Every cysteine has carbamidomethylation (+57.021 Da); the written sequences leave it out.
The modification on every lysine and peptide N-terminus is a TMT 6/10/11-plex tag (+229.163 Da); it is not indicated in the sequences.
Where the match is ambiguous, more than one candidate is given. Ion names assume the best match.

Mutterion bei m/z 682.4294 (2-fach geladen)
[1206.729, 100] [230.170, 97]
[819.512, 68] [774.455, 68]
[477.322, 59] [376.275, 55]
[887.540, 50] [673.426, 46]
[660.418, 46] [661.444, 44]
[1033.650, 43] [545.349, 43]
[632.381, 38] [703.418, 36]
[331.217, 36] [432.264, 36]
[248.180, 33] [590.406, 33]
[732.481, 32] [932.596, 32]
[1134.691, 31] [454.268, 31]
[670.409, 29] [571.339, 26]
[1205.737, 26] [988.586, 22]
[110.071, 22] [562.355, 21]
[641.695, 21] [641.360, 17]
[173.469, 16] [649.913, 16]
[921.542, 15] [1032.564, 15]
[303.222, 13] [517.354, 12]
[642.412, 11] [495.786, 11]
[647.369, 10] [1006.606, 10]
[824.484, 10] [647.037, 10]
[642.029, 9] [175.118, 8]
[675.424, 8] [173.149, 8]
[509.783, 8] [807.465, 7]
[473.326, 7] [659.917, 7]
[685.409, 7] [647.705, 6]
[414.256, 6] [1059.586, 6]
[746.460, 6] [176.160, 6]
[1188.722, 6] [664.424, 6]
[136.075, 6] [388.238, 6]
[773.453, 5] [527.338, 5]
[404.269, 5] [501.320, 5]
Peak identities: 376.275 (y(1) +K) | 477.322 (y(2) +T) | 590.406 (y(3) +I) | 661.444 (y(4) +A) | 732.481 (y(5) +A) | 819.512 (y(6) +S) | 932.596 (y(7) +L) | 1033.650 (y(8) +T) | 331.217 (b(1) +T) | 432.264 (b(2) +T) | 545.349 (b(3) +L) | 632.381 (b(4) +S) | 703.418 (b(5) +A) | 774.455 (b(6) +A) | 887.540 (b(7) +I) | 988.586 (b(8) +T) | 414.256 (b(2)-H2O) | 527.338 (b(3)-H2O) | 685.409 (b(5)-H2O) | 303.222 (a(1)) | 404.269 (a(2)) | 517.354 (a(3)) | 675.424 (a(5)) | 746.460 (a(6)) | 673.426 (parent-H2O(2+)) | 230.170 (whole tag)
Putative IDs: {"TTLSAAITK": "99%"}
Modified residues: only the fixed ones | Chemical formula: C55[13C]8H112N12[15N]2O18 | Monoisotopic mass: 1362.8488 Da | Precursor mass error: -3.3 ppm | Share of listed intensity explained: 59% | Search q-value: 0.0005 | From protein: Elongation factor Tu (CTHT_0065730, G0SGB5) | Measured neutral mass: 1362.844 Da | Stretches of unproven order: none

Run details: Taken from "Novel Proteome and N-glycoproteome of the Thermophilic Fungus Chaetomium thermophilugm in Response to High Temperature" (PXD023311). Sample species: Thermochaetoides thermophila. The sample: strain: CGMCC 3.17990; material: mycelium; medium: CCM medium; time: 3 days growth; temperature: 30, 50 and 55 °C mixed in one TMT set; fraction: 5. Peptides were produced with trypsin as the protease. Fragment spectra were generated by HCD and measured on Q Exactive Plus.